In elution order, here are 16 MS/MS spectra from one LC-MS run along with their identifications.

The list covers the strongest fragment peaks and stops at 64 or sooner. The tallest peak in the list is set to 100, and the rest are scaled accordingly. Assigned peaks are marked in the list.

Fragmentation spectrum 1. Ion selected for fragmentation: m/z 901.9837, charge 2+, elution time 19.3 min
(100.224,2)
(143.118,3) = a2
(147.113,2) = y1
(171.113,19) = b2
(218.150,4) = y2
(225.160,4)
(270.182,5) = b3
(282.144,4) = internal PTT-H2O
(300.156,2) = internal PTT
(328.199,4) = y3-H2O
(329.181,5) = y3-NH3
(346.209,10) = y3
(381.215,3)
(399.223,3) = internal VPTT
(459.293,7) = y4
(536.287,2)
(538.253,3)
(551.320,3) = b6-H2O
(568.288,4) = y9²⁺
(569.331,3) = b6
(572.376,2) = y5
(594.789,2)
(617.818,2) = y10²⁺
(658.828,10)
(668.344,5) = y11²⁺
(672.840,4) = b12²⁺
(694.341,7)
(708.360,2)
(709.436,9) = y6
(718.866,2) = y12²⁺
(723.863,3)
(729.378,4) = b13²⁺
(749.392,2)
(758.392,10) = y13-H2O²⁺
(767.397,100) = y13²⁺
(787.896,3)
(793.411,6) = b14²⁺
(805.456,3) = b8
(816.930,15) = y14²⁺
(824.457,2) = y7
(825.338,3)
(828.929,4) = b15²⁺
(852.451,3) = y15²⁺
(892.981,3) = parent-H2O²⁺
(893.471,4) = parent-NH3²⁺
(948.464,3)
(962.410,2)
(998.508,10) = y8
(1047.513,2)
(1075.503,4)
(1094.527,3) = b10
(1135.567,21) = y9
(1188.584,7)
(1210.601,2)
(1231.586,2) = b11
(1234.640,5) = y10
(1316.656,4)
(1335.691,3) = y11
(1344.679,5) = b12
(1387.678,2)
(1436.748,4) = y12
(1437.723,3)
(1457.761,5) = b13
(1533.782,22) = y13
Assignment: VAVPTTVHC[+71.0371]DHLIQAK
Conf.: highly likely, 90%

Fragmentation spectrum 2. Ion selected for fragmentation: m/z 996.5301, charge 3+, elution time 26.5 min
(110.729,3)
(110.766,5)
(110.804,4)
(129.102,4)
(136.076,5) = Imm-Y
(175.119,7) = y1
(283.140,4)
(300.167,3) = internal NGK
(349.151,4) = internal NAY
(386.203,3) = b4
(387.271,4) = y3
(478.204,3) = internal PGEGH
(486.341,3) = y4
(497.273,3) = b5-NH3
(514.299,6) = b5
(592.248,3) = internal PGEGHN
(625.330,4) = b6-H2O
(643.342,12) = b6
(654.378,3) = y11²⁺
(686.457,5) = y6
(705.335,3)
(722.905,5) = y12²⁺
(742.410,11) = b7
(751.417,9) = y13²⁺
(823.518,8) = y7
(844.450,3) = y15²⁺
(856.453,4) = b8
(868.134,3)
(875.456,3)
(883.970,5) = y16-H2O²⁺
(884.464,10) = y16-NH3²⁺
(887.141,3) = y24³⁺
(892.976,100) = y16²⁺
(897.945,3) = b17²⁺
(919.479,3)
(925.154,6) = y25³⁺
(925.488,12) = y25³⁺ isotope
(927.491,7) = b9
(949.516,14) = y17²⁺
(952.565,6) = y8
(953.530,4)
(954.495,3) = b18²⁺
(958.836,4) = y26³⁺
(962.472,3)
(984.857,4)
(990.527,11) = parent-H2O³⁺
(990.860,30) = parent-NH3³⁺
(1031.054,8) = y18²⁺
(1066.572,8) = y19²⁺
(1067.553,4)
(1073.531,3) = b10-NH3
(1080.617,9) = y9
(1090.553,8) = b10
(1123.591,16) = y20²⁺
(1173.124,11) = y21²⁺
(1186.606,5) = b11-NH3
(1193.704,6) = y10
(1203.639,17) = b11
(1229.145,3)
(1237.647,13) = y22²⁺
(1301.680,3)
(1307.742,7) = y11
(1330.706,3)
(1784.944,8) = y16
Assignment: LTNGKEVNAYIPGEGHNLQEHSIVLVR
Conf.: almost certain, 99%
Calculated mass: 2986.5625 Da

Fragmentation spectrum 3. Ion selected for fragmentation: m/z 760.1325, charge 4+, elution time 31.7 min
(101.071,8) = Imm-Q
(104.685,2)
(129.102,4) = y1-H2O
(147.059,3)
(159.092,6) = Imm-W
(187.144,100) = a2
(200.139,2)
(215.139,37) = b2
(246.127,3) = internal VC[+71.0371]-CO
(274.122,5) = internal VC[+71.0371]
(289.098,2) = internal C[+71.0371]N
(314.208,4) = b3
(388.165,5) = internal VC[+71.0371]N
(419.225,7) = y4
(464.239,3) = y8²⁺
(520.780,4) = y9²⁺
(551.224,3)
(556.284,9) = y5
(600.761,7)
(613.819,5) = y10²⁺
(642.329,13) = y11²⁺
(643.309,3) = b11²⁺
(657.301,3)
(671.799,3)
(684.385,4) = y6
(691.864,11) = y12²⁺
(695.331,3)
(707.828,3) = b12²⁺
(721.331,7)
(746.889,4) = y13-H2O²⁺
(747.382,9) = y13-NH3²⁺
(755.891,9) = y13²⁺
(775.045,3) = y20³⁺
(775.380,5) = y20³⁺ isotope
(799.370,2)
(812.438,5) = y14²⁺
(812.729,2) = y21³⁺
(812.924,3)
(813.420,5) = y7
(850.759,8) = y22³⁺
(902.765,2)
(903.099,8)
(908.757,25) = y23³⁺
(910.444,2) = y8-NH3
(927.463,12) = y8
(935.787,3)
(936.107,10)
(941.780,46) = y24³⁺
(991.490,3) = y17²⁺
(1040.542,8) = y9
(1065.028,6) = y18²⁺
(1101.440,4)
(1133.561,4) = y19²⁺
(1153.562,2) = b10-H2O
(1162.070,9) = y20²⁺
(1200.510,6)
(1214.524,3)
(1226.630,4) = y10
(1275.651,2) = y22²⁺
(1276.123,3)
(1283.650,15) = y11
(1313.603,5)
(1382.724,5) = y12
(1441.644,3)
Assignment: TIVC[+71.0371]NIGHFDNEIQVGWLNEKHGNTK
Conf.: highly likely, 90%

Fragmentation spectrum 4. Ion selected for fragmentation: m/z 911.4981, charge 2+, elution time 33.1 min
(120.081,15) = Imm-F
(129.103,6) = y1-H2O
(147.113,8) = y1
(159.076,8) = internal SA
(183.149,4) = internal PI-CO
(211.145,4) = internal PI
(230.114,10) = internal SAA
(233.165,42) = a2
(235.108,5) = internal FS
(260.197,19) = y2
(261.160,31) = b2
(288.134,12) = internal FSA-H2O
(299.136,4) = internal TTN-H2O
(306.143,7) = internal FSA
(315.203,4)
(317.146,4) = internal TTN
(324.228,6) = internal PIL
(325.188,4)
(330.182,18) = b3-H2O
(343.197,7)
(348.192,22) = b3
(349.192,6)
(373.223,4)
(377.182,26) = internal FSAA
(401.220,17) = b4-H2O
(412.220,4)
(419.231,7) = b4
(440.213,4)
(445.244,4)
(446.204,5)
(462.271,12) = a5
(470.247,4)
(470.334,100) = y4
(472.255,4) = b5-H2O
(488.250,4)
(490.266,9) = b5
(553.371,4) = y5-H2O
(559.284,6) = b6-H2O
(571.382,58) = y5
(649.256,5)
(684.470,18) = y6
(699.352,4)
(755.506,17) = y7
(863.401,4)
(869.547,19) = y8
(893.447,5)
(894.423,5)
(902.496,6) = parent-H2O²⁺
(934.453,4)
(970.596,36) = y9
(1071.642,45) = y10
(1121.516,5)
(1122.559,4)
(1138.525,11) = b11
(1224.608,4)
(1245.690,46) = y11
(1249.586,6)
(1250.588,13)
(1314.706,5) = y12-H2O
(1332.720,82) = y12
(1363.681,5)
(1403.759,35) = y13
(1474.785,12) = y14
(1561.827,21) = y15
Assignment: IFSAASC[+71.0371]TTNAITPILK
Conf.: highly likely, 90%

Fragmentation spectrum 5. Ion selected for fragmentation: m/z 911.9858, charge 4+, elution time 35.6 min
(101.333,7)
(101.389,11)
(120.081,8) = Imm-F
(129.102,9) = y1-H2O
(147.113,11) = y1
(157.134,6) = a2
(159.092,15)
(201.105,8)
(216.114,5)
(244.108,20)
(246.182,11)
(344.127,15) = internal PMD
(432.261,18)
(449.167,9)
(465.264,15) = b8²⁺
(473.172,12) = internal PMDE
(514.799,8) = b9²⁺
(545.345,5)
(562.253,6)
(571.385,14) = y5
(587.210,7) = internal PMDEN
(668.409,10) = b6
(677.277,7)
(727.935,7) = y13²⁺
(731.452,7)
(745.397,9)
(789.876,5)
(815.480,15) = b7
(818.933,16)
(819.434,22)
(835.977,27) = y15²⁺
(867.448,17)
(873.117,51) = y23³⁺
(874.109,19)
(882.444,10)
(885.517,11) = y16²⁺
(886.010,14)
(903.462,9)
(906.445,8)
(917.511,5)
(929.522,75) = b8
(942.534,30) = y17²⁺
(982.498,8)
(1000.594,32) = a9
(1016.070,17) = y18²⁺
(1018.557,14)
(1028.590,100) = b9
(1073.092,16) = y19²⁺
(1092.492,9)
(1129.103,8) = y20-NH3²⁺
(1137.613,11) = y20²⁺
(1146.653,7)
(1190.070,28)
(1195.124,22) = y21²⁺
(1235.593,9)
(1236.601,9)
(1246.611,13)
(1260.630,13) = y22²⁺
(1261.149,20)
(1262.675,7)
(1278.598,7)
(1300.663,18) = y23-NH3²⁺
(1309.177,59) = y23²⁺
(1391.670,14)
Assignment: ALIRVDFNVPMDENFNVTDTNRIEAAKPTIIK
Conf.: highly likely, 90%
Calculated mass: 3643.9032 Da
Further peaks fit a co-eluting peptide: ADFDLDKTADSVIWVK (2+), giving y2 246.182; y3 432.261; b4 449.167; y4 545.345; b5 562.253; b6 677.277; y6 731.452; y8 917.511; y9 1018.557; b10 1092.492; y10 1146.653; b13 1391.670

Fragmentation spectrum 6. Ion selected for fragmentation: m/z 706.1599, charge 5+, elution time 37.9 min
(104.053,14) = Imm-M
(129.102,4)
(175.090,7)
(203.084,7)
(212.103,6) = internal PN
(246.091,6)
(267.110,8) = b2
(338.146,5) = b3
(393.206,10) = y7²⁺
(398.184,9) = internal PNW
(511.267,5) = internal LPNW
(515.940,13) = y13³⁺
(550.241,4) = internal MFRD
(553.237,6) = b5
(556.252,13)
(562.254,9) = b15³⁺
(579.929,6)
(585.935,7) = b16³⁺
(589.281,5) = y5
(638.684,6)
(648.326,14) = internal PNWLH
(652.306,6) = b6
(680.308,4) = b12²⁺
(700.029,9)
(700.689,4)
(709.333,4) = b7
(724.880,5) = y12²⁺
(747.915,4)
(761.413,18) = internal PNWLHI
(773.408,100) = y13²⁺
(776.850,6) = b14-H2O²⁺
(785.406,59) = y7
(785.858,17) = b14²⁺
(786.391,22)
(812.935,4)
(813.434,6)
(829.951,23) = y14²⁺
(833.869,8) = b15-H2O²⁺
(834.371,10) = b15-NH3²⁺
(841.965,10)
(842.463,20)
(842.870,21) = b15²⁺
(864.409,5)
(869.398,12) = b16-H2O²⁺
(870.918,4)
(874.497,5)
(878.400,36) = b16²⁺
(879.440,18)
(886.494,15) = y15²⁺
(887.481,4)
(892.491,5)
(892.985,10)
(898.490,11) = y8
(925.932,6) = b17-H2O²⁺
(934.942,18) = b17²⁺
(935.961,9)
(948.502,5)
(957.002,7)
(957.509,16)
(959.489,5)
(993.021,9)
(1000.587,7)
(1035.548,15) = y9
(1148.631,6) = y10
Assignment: EHATNVGTMFRDPNNALLPNWLHIPVGYHGR
Conf.: almost certain, 99%
Calculated mass: 3525.7477 Da

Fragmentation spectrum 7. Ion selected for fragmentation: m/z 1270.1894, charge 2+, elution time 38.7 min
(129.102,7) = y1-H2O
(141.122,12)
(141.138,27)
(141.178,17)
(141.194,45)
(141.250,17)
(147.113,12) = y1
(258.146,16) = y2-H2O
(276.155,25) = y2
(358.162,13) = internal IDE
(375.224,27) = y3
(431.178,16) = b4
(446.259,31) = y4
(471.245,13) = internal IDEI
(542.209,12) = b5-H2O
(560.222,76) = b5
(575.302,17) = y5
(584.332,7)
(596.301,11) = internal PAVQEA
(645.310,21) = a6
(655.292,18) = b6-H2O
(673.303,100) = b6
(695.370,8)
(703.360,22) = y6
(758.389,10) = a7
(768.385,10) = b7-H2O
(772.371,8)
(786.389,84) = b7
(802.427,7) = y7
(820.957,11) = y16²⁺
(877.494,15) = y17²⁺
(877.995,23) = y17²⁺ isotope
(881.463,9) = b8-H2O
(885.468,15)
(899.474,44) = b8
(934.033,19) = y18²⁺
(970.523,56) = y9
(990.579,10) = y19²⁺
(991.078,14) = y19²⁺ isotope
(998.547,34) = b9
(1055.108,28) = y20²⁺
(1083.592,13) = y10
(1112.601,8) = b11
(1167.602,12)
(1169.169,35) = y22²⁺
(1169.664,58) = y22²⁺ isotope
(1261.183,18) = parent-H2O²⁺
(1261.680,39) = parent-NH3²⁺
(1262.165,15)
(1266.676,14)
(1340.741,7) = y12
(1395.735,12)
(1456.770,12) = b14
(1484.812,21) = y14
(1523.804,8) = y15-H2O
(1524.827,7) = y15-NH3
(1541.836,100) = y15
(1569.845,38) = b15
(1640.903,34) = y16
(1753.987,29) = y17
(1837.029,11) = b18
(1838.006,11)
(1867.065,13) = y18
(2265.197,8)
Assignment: SDIDEIILVGGSTRIPAVQEAVEK
Conf.: almost certain, 99%
Calculated mass: 2538.3541 Da

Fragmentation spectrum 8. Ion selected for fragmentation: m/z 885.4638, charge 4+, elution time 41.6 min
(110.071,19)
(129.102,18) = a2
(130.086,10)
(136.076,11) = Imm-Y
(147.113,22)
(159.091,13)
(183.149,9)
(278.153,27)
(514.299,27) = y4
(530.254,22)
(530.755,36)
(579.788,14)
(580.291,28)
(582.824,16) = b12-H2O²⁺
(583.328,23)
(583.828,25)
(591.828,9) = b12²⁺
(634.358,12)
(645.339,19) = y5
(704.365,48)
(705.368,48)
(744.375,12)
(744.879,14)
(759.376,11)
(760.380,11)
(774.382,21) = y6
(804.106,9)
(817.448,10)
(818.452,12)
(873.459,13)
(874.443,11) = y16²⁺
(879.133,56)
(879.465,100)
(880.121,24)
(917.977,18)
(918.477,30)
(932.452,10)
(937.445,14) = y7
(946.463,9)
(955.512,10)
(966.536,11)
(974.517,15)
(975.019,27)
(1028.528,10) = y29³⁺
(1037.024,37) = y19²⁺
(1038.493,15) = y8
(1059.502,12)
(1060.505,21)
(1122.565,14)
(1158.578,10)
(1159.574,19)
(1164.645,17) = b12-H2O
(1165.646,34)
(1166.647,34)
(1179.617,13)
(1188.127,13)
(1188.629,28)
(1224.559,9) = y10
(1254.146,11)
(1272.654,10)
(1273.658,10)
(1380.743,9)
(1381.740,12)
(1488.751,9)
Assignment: VGEGIVGRVVDTLGNPIDGKGPIAGETYEMPLER
Conf.: highly likely, 90%
Calculated mass: 3537.8137 Da

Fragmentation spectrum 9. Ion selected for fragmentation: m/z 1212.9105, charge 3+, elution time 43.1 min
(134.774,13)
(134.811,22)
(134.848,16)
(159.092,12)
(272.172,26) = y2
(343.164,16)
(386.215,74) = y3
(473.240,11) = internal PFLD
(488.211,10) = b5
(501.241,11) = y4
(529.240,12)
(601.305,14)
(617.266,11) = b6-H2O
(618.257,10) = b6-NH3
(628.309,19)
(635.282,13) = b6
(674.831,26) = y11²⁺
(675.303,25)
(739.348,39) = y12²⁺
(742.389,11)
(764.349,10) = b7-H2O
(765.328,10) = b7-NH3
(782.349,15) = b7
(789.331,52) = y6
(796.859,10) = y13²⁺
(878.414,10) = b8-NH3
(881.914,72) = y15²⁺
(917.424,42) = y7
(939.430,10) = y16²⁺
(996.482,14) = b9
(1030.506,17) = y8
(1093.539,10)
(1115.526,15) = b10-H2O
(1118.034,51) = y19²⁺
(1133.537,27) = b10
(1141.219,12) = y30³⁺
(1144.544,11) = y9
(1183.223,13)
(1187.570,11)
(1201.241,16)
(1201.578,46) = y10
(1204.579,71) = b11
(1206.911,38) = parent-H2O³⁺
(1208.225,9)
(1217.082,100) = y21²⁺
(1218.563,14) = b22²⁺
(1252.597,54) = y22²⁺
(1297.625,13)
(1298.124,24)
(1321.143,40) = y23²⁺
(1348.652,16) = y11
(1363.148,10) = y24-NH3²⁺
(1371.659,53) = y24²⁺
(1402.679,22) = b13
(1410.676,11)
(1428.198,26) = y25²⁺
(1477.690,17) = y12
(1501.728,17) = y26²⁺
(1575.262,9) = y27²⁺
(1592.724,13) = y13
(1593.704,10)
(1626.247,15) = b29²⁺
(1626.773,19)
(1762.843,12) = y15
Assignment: TNGSQFFITHAPTPFLDGLDEFGNLKNC[+71.0371]DNPR
Conf.: highly likely, 90%

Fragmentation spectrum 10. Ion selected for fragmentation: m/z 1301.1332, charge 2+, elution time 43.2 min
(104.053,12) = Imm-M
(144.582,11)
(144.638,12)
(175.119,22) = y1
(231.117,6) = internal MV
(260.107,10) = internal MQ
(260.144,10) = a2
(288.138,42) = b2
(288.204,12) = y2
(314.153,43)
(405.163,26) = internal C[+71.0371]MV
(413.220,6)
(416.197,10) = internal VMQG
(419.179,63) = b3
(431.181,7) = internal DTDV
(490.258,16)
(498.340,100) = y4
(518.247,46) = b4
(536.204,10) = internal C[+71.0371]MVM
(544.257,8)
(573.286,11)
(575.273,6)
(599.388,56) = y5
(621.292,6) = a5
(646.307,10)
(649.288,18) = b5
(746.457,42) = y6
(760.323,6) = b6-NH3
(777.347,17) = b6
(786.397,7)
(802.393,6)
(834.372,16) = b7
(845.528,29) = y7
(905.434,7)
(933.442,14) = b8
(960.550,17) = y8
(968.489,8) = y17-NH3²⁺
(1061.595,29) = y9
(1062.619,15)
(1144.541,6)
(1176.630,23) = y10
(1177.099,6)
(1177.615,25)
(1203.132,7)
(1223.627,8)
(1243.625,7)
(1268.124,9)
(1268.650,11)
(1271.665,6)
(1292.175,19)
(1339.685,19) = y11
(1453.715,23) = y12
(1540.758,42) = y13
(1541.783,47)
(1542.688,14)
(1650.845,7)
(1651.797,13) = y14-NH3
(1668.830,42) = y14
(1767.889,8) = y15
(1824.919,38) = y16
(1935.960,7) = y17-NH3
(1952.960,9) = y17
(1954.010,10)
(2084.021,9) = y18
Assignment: LC[+71.0371]MVMQGVQSNYDTDVFTPIIR
Conf.: highly likely, 90%

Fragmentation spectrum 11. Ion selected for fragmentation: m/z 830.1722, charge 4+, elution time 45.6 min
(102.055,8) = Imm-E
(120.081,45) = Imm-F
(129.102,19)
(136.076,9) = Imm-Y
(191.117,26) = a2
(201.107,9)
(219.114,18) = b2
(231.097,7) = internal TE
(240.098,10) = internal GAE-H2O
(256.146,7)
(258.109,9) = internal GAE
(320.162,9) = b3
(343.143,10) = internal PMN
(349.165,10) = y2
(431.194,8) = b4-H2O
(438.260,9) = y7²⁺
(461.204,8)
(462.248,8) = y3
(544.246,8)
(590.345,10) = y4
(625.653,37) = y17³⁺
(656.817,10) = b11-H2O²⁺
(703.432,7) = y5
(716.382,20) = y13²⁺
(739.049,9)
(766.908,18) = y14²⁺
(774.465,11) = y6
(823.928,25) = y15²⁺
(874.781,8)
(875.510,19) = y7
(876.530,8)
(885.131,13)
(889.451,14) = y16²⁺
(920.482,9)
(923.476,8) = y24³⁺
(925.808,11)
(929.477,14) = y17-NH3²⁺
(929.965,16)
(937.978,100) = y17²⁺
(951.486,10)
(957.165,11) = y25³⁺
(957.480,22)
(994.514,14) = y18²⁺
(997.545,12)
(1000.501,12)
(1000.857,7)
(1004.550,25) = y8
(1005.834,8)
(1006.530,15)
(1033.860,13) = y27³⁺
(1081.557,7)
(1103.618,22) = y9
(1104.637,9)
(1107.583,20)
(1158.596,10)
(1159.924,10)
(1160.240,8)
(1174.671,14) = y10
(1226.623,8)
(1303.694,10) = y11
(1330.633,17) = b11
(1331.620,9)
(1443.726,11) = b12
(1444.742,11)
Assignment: FATETFNYDKLLPMNTGAEAVETALKLC[+71.0371]R
Conf.: highly likely, 90%

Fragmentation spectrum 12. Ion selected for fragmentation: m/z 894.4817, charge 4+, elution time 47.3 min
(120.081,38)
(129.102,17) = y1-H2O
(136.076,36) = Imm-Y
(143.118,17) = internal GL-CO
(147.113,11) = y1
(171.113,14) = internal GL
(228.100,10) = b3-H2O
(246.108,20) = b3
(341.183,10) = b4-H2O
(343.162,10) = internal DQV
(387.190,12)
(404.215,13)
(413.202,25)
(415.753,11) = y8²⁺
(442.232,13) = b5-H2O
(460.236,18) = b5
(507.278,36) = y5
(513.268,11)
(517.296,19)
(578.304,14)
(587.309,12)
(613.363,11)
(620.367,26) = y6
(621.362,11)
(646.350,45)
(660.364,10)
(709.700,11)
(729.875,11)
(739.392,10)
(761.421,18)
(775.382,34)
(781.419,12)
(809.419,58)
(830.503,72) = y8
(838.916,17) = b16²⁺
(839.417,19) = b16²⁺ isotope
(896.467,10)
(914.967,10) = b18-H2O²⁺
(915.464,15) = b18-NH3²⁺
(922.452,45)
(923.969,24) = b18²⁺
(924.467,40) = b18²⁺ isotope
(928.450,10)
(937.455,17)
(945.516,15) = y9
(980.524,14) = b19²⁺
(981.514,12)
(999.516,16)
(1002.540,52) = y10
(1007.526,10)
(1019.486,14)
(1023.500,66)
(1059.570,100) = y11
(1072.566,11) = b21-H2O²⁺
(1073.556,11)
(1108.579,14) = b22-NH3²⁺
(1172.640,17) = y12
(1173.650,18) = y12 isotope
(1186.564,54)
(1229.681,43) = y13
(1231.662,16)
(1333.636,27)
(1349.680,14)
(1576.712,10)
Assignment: SGTLTYEAADQVVRQGLGITTAIGIGGDPIIGTTTK
Conf.: highly likely, 90%
Calculated mass: 3573.8890 Da
Further peaks fit a co-eluting peptide: ADKFALYPTVDGAFYTFEELQEK (3+), giving y3 404.215; y4 517.296; y6 775.382; b7 809.419; y7 922.452; b9 1007.526; y8 1023.500; y9 1186.564; y10 1333.636; b13 1349.680; y13 1576.712

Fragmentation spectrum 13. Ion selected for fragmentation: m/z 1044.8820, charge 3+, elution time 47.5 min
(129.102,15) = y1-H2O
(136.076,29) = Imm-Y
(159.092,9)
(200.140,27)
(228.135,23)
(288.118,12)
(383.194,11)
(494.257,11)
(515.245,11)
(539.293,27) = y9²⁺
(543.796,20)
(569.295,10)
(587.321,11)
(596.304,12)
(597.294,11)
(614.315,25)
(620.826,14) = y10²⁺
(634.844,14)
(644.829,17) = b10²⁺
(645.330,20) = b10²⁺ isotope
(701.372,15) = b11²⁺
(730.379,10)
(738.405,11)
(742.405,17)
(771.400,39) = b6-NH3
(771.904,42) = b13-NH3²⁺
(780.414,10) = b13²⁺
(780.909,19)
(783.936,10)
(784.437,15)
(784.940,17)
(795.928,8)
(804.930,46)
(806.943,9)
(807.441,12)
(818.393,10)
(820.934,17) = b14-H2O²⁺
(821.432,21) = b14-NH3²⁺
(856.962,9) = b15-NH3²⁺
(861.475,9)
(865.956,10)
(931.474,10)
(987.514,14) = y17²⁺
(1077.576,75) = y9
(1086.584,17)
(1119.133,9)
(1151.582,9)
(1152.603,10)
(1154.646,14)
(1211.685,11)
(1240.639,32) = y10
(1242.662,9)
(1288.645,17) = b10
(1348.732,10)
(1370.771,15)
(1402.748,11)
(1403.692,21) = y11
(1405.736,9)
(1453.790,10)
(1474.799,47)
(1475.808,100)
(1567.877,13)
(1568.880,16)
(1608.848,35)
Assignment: YNQLLRIEEELGTVAYYPQMDAFKIK
Conf.: highly likely, 90%
Calculated mass: 3131.6002 Da

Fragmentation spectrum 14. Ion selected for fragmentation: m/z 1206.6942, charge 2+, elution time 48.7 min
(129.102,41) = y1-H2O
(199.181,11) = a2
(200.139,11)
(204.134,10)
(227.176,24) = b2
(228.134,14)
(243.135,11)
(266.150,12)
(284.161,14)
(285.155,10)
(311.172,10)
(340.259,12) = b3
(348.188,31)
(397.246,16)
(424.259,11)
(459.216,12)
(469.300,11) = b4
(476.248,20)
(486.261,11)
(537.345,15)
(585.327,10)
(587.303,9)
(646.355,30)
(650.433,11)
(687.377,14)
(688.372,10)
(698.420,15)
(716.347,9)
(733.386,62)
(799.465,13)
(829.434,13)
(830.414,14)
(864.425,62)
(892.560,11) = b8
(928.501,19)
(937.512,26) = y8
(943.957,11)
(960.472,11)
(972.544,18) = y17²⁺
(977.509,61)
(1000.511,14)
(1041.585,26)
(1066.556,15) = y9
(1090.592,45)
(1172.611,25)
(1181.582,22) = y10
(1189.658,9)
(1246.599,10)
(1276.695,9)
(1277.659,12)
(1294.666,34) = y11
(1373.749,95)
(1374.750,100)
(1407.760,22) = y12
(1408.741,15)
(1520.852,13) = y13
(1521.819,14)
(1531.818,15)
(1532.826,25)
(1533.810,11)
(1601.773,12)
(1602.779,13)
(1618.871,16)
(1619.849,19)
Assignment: LLLEPVNLLILDEPTNHLDLK
Conf.: highly likely, 90%
Calculated mass: 2411.3676 Da
Further peaks fit a co-eluting peptide: LVKDELTELMGGDAEGINLSGTPSVILMSGLQGSGK (3+), giving y2 204.134; y4 348.188; y5 476.248; b5 585.327; y7 646.355; y8 733.386; y9 864.425; b8 928.501; y10 977.509; b9 1041.585; y11 1090.592; y12 1189.658; y13 1276.695; y14 1373.749; y16 1531.818; b15 1601.773

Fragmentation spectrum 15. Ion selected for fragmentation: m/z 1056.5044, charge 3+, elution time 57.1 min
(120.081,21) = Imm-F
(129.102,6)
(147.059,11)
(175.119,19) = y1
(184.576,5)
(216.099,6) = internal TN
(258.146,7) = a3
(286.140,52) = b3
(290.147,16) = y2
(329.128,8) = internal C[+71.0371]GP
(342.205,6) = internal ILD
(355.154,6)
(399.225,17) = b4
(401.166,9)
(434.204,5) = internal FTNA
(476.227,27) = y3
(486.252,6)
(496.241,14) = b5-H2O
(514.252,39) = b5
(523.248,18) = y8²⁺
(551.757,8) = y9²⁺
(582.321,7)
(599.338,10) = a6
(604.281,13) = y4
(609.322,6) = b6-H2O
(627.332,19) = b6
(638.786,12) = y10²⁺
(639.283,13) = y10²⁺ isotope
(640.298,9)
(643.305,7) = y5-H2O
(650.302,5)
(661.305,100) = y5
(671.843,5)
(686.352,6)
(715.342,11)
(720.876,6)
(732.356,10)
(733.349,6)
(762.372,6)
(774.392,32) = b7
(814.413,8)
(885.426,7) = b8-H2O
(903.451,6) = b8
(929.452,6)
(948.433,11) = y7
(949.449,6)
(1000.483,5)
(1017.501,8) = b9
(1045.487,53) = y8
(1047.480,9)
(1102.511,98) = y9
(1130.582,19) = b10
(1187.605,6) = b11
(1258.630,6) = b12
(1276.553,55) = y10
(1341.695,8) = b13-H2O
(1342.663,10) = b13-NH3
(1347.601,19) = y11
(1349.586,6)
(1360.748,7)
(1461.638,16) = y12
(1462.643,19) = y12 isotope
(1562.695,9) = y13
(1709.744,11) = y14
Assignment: DGILDIFENLGATVFTNAC[+71.0371]GPC[+71.0371]IGQWDR
Conf.: highly likely, 90%

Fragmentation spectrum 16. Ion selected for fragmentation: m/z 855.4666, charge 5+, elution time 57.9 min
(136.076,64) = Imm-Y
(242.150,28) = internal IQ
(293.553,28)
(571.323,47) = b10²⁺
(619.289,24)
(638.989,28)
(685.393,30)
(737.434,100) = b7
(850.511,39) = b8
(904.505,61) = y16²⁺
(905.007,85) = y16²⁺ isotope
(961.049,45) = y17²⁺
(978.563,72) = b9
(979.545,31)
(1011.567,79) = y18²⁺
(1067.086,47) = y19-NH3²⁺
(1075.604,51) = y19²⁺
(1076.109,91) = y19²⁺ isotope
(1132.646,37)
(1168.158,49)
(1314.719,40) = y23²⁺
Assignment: GLRPIAEIQYLDYLMYALQTLSDDLATLLYRTVGKQK
Conf.: highly likely, 90%
Calculated mass: 4272.2868 Da

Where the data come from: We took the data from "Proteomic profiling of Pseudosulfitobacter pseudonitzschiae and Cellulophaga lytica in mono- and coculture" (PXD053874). The study covers Cellulophaga lytica and Pseudosulfitobacter pseudonitzschiae. The enzyme used for digestion was trypsin. Fragment spectra were generated by HCD and measured on Orbitrap Exploris 480.